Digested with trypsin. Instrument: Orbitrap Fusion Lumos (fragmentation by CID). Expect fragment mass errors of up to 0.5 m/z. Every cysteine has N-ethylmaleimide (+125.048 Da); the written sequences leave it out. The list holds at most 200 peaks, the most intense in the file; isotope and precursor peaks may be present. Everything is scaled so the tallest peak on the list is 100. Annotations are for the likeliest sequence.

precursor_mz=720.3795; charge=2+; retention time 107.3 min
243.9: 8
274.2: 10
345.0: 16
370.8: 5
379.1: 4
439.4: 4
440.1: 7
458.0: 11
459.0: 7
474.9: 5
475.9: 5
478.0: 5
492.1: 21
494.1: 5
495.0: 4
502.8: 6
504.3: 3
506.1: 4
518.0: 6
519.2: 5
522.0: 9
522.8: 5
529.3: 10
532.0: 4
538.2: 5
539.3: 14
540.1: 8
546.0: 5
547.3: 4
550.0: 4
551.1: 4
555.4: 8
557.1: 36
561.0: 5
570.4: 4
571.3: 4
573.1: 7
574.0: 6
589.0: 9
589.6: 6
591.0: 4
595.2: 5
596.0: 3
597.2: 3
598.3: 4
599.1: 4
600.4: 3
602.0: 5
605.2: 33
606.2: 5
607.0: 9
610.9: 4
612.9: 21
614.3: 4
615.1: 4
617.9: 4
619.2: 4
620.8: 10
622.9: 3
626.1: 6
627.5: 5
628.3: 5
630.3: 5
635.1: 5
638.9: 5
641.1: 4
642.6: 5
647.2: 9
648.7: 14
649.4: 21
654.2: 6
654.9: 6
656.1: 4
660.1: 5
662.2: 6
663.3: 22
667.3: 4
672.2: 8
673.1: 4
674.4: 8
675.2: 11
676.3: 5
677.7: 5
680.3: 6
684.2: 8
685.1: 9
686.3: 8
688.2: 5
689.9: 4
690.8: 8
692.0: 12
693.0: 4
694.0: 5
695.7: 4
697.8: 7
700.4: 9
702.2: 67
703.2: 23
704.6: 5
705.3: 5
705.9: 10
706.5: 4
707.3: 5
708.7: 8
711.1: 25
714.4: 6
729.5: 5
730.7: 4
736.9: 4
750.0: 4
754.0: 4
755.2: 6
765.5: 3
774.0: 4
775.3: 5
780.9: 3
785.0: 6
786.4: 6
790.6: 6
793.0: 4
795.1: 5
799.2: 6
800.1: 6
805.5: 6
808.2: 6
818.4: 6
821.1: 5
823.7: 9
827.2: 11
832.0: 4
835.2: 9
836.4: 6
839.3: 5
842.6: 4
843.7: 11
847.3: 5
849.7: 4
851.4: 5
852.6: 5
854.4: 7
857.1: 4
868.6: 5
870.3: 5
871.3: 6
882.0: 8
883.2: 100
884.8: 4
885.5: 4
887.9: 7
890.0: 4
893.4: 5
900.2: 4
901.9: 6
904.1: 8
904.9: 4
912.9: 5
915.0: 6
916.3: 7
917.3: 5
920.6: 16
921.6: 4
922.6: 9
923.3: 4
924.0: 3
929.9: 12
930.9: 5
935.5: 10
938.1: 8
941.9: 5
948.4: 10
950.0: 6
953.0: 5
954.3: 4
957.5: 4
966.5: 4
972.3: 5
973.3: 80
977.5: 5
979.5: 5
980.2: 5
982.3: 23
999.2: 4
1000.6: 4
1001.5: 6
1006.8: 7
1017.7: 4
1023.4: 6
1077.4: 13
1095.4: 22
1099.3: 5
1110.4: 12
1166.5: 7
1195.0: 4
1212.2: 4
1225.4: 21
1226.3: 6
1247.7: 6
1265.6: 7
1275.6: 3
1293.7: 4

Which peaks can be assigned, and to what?
mz,ion
345.0,y3 +AVR
492.1,y4 +F
605.2,y5 +L
883.2,y7 +YD
982.3,y8 +V
1110.4,y9 +Q
1225.4,y10 +D
458.0,b4
557.1,b5 +V
835.2,b7 +YD
948.4,b8 +L
1095.4,b9 +F
1166.5,b10 +A
702.2,b6-H2O
1077.4,b9-H2O
711.1,parent-H2O++
606.2,y5 isotope
1226.3,y10 isotope

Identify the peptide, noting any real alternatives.
TLDQVYDLFAVR
Reliability: almost certain

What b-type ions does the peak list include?
b4, b5, b7, b8, b9 and b10.